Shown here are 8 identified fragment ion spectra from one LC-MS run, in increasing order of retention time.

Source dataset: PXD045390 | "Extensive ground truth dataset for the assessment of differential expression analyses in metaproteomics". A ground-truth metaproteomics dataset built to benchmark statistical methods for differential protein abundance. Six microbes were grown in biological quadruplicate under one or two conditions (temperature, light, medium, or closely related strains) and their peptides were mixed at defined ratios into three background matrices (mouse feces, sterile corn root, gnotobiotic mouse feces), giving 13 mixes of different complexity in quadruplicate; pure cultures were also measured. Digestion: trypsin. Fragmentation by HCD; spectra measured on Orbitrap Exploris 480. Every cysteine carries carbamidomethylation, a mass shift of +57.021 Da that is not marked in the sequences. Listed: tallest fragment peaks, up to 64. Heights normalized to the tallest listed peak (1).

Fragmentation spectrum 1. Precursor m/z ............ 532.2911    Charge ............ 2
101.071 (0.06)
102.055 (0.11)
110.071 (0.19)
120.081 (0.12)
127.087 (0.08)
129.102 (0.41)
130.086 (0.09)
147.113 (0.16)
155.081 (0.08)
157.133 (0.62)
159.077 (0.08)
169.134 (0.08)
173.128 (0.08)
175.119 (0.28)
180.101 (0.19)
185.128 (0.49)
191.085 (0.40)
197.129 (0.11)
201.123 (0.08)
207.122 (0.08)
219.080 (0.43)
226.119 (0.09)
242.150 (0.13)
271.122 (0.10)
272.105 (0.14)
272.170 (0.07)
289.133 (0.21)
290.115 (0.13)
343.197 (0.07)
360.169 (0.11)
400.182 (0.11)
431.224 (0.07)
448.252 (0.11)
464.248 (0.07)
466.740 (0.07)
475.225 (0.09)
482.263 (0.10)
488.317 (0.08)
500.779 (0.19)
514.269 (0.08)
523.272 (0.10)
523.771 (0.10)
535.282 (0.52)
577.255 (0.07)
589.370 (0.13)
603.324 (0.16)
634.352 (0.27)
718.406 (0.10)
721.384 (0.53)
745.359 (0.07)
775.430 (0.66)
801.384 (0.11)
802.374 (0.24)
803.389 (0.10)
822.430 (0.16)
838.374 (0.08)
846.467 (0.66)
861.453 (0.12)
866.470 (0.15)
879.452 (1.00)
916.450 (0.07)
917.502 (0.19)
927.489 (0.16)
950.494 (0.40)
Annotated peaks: y1 (175.119), y4 (448.252), y5 (535.282), y6 (634.352), y7 (721.384), y8 (822.430), y9 (879.452), y10 (950.494), b2 (185.128), b3 (242.150), b4 (343.197), y4-NH3 (431.224), y10-H2O++ (466.740), a2 (157.133)
Likeliest peptide: LAGTSVSSVSR (prob. 99%)
Bonds covered: 8 of 10
Stretches of unproven order: S8-S10
Likely also present: M[+15.9949]AAGETTVIR, charge 2, m/z 532.77; its peaks: b2 (219.080), b3 (290.115), y4 (488.317), y5 (589.370), y6 (718.406), y7 (775.430), y8 (846.467), y9 (917.502)

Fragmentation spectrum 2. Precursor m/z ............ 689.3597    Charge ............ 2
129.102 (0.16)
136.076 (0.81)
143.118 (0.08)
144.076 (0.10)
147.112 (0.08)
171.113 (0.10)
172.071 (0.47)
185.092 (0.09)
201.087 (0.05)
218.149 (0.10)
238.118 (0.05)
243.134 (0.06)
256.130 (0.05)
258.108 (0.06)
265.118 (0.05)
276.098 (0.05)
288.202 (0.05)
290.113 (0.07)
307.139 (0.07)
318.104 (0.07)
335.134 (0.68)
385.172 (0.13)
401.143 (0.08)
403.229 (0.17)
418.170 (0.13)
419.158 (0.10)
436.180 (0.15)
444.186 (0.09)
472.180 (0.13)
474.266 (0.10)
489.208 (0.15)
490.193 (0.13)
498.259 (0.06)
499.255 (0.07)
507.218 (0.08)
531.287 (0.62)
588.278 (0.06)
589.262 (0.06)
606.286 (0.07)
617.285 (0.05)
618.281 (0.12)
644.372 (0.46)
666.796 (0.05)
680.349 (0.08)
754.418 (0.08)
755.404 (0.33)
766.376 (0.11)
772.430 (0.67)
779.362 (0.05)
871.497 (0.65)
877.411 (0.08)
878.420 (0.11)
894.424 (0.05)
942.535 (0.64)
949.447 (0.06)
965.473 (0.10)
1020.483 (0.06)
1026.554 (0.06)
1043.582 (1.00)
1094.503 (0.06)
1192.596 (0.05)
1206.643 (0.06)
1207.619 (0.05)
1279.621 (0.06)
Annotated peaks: y1 (147.112), y2 (218.149), y4 (403.229), y5 (474.266), y6 (531.287), y7 (644.372), y8 (772.430), y9 (871.497), y10 (942.535), y11 (1043.582), y12 (1206.643), b2 (172.071), b3 (335.134), b4 (436.180), b5 (507.218), b6 (606.286), y1-H2O (129.102), y8-NH3 (755.404), y11-NH3 (1026.554), b3-NH3 (318.104), b4-H2O (418.170), b4-NH3 (419.158), b5-H2O (489.208), b5-NH3 (490.193), b6-H2O (588.278), b6-NH3 (589.262), a2 (144.076), a3 (307.139), precursor-H2O++ (680.349), AV-CO internal (143.118), AV internal (171.113), YT internal (265.118), immonium Y (136.076)
Likeliest peptide: NGYTAVQLGAGQAK (prob. 99%)
Bonds covered: 11 of 13
Stretches of unproven order: N1-G2, G11-Q12

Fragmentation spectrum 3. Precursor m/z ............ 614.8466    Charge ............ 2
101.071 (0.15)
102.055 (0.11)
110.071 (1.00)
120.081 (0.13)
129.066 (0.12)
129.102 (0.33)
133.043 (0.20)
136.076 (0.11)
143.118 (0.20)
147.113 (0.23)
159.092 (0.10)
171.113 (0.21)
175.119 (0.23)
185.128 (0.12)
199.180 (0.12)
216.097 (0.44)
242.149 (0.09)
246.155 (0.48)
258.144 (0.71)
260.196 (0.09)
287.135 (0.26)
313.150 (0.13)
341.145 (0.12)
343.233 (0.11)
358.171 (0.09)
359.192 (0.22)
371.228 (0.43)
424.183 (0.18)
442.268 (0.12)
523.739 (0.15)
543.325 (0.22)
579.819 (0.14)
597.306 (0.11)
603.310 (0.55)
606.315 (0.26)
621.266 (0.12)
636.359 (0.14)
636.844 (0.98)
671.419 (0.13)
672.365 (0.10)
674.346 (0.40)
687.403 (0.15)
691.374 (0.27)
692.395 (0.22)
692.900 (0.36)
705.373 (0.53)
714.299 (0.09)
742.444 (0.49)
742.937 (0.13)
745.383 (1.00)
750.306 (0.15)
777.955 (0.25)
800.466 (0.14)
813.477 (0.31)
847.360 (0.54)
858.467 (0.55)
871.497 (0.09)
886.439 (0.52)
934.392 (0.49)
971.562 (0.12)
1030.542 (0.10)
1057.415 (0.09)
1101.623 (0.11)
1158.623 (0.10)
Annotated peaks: y1 (147.113), y7 (603.310), y8 (674.346), y9 (745.383), y10 (858.467), b3 (258.144), b4 (371.228), y1-H2O (129.102), a4 (343.233), SGA internal (216.097)
Likeliest peptide: SGLLIAAPSSGAGK (prob. 90%)
Bonds covered: 6 of 13
Stretches of unproven order: S1-L3, P8-G13

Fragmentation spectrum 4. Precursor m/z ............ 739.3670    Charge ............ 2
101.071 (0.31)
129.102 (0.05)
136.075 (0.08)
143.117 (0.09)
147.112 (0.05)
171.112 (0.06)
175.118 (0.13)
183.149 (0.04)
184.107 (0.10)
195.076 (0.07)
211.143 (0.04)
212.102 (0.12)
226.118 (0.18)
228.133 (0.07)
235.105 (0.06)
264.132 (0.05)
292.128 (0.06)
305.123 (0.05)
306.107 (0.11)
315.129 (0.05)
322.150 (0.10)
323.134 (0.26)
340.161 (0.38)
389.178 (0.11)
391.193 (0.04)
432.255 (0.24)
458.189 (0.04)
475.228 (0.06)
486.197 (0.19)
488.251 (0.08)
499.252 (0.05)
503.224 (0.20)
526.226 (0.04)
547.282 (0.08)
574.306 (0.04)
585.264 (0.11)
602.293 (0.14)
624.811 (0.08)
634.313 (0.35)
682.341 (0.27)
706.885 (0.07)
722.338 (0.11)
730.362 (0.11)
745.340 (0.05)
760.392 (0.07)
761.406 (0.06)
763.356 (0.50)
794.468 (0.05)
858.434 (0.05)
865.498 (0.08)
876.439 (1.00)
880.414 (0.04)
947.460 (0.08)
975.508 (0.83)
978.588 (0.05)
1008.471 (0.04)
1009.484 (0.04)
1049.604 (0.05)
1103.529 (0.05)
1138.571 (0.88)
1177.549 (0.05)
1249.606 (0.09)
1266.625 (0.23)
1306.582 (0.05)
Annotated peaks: y1 (175.118), y4 (432.255), y5 (547.282), y6 (634.313), y7 (763.356), y8 (876.439), y9 (975.508), y10 (1138.571), y11 (1266.625), y12++ (682.341), b2 (212.102), b3 (340.161), b4 (503.224), b5 (602.293), y7-H2O (745.340), y8-H2O (858.434), y11-NH3 (1249.606), y11-H2O++ (624.811), b2-NH3 (195.076), b3-H2O (322.150), b3-NH3 (323.134), b4-NH3 (486.197), b5-NH3 (585.264), a2 (184.107), a4 (475.228), precursor-H2O++ (730.362), PQ internal (226.118), QY-CO internal (264.132), QY internal (292.128), PQY internal (389.178), PQYV internal (488.251), immonium Q (101.071), immonium Y (136.075)
Likeliest peptide: NPQYVLESDGSLR (prob. 90%); NPQYVLESDGSIR (prob. 10%)
These differ only by I and L, which have the same mass.
Bonds covered: 10 of 12
Stretches of unproven order: G10-L12
Likely also present: ADQLAIAHAAQIVR, charge 2, m/z 738.92; its peaks: b3 (315.129), b5 (499.252), y8 (865.498), y9 (978.588)

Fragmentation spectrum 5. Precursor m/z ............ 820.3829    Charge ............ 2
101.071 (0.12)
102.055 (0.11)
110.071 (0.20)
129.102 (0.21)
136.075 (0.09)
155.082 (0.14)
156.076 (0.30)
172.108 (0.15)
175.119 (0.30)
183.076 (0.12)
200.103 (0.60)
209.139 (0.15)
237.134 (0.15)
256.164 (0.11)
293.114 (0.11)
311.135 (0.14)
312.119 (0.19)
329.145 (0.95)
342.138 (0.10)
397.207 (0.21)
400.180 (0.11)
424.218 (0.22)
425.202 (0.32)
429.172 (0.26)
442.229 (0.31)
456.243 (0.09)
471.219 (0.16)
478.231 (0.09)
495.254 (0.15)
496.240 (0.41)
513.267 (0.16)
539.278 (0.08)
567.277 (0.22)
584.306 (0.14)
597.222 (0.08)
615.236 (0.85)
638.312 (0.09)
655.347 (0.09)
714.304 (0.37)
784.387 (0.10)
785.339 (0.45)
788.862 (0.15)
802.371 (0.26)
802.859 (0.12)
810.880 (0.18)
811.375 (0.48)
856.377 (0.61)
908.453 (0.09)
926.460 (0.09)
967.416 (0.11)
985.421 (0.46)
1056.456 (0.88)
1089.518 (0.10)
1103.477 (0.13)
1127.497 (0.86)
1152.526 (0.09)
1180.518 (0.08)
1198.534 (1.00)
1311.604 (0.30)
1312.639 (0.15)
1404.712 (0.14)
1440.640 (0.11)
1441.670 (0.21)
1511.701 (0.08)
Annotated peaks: y1 (156.076), y3 (342.138), y4 (429.172), y6 (615.236), y7 (714.304), y8 (785.339), y9 (856.377), y10 (985.421), y11 (1056.456), y12 (1127.497), y13 (1198.534), y14 (1311.604), y16 (1511.701), b2 (200.103), b3 (329.145), b4 (442.229), b5 (513.267), b6 (584.306), b7 (655.347), b8 (784.387), b10 (926.460), y6-H2O (597.222), y10-H2O (967.416), y13-H2O (1180.518), b2-NH3 (183.076), b3-H2O (311.135), b3-NH3 (312.119), b4-H2O (424.218), b4-NH3 (425.202), b5-H2O (495.254), b5-NH3 (496.240), b6-NH3 (567.277), b7-NH3 (638.312), b10-H2O (908.453), a1 (101.071), a2 (172.108), precursor-H2O++ (811.375), IAA internal (256.164), immonium E (102.055), immonium H (110.071)
Likeliest peptide: QAEIAAAEAAVGESGEH (prob. 99%)
Bonds covered: 14 of 16
Stretches of unproven order: G12-E13, G15-E16

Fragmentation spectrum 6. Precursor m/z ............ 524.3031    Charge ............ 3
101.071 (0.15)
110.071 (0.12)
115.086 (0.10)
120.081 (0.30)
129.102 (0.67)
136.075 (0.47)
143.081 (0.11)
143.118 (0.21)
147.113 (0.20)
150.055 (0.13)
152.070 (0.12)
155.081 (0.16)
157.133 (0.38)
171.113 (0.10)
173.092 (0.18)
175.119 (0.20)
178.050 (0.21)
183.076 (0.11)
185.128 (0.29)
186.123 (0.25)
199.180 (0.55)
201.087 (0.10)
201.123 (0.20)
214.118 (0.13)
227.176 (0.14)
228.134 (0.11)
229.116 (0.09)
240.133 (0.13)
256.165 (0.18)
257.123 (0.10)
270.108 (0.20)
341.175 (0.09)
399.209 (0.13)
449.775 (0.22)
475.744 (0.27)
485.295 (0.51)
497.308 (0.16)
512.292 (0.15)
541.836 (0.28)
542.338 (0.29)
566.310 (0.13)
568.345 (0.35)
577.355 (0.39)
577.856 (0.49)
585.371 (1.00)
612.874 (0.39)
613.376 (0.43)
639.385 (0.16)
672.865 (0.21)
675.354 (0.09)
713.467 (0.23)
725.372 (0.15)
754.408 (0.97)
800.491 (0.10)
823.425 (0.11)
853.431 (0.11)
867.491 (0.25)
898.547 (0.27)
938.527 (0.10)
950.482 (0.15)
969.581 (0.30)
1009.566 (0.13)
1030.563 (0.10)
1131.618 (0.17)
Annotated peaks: y1 (147.113), y9 (1030.563), y10 (1131.618), y10++ (566.310), y12++ (672.865), b2 (227.176), y1-H2O (129.102), y4-NH3++ (201.123), a2 (199.180), immonium Q (101.071), immonium H (110.071), immonium F (120.081)
Likeliest peptide: IINVTSQHFISAIK (prob. 90%)
Bonds covered: 4 of 13
Protein's organism: Rhizobium johnstonii
Stretches of unproven order: N3-V4, S6-I13
Likely also present: KPTVAAADLAAIAGQKPVITR, charge 4, m/z 523.56; its peaks: y1 (175.119), b5 (497.308), b6 (568.345), y5 (585.371), b7 (639.385), y6 (713.467), b8 (754.408), b9 (867.491), y8 (898.547), b10 (938.527), y9 (969.581), b11 (1009.566)

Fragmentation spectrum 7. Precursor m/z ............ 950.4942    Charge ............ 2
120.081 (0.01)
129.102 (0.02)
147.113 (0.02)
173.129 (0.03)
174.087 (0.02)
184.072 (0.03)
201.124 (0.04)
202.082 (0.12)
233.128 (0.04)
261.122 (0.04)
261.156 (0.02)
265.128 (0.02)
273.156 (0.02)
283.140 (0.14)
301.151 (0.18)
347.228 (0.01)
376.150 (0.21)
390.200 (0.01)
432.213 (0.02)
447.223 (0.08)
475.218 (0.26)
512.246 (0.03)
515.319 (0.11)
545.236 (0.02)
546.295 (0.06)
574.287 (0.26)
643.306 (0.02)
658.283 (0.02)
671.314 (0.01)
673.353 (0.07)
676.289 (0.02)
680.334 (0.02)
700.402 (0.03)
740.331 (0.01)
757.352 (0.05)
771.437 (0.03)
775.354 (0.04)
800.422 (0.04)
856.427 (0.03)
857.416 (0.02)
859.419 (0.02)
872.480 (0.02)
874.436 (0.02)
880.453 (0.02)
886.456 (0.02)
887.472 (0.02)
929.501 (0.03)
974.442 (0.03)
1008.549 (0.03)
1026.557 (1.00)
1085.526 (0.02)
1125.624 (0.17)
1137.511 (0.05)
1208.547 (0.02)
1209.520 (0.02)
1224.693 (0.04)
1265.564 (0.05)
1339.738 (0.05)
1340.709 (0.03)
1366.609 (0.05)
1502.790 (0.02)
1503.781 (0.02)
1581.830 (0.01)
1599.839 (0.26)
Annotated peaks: y1 (147.113), y3 (347.228), y5 (515.319), y7 (700.402), y8 (771.437), y9 (872.480), y10 (929.501), y11 (1026.557), y12 (1125.624), y13 (1224.693), y15 (1502.790), y16 (1599.839), y16++ (800.422), b2 (202.082), b3 (301.151), b6 (676.289), b7 (775.354), b8 (874.436), y1-H2O (129.102), y11-H2O (1008.549), y16-H2O (1581.830), b2-H2O (184.072), b3-H2O (283.140), b6-H2O (658.283), b7-H2O (757.352), b8-H2O (856.427), a2 (174.087), a3 (273.156), TV-CO internal (173.129), TV internal (201.124), PY-CO internal (233.128), PY internal (261.122), PYD internal (376.150), SVPY internal (447.223), VPYD internal (475.218), PGTAGQ internal (512.246), PYDVV internal (574.287), y15 13C (1503.781)
Likeliest peptide: NSVPYDVVPGTAGQPATVK (prob. 99%)
Bonds covered: 13 of 18
Stretches of unproven order: N1-S2, Y5-D6, G13-Q14, P15-A16, T17-V18

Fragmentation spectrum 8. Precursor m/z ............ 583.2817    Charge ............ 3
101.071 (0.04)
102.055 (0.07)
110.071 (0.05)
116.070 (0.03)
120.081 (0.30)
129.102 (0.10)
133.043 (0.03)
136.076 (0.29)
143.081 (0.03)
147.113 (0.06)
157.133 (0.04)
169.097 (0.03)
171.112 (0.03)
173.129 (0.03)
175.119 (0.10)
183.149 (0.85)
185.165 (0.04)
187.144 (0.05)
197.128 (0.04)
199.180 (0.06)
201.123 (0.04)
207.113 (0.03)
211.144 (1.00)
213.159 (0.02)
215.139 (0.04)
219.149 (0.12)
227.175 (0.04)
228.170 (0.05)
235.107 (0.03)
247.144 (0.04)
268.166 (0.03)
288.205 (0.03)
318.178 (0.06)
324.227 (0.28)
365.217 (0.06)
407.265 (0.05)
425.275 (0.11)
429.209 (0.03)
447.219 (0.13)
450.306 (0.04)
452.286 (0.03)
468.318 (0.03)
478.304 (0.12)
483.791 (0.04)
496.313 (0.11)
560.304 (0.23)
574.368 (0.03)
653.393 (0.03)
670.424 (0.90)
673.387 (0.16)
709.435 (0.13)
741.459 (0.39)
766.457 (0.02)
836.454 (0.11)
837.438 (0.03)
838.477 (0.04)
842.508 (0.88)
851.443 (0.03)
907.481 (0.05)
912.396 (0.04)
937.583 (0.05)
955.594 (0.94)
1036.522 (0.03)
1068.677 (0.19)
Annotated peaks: y1 (147.113), y3 (318.178), y4 (447.219), y5 (560.304), y6 (673.387), y7 (836.454), y8 (907.481), y9 (1036.522), b2 (247.144), b8 (912.396), y1-H2O (129.102), y4-H2O (429.209), a2 (219.149), immonium E (102.055), immonium F (120.081), immonium C(cam) (133.043), immonium Y (136.076)
Likeliest peptide: FVFGCTEAYLIENGK (prob. 99%)
Bonds covered: 9 of 14
Stretches of unproven order: F1-V2, F3-T6, N13-G14